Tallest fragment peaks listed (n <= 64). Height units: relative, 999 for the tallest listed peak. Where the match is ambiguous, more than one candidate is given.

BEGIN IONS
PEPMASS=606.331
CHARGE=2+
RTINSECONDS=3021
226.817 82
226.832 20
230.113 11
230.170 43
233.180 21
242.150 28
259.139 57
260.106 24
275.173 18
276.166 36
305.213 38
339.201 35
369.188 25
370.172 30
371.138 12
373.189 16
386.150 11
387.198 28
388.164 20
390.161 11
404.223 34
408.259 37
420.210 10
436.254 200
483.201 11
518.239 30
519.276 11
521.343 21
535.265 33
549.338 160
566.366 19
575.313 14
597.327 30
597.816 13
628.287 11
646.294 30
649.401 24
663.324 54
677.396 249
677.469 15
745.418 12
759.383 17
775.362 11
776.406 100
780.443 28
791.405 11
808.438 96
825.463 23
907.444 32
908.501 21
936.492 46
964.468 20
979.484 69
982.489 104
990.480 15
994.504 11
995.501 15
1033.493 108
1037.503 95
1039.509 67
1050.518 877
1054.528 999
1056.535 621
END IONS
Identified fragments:
ion	m/z
y2 +TR	276.166
y3 +Q	404.223
y4 +M	535.265
y5 +Q	663.324
y6 +I	776.406
b1 +[TMTpro]-M	436.254
b2 +I	549.338
b3 +Q	677.396
b4 +M	808.438
b5 +Q	936.492
y2-NH3	259.139
y3-NH3	387.198
y4-NH3	518.239
y5-NH3	646.294
y6-NH3	759.383
b4-NH3	791.405
a1	408.259
a2	521.343
a3	649.401
a4	780.443
a5	908.501
precursor-H2O²⁺	597.327
precursor-NH3²⁺	597.816
internal IQM	373.189
internal QMQ	388.164
intact tag	305.213
Peptide candidates:
1) [TMTpro]-MIQMQTR, probability 0.99
Formula: C44[13C]7H91N13[15N]2O14S2 | Intensity explained: 29% | Bond coverage: 5 of 6 | From protein: Large ribosomal subunit protein uL14 (rplN, Q6MJ24) | Position in protein: 1-7 | Organism: Bdellovibrio bacteriovorus | Order taken from the database: T6-R7

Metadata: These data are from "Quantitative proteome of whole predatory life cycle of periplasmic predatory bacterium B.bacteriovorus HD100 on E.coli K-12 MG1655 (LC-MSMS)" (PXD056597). The biological source of the sample is Bdellovibrio bacteriovorus HD100. The sample: strain: HD100 and K-12 MG1655; material: cell pellet; genotype: wild type; medium: Ca/HEPES buffer. The enzyme used for digestion was trypsin. Which instrument? Orbitrap Fusion Lumos.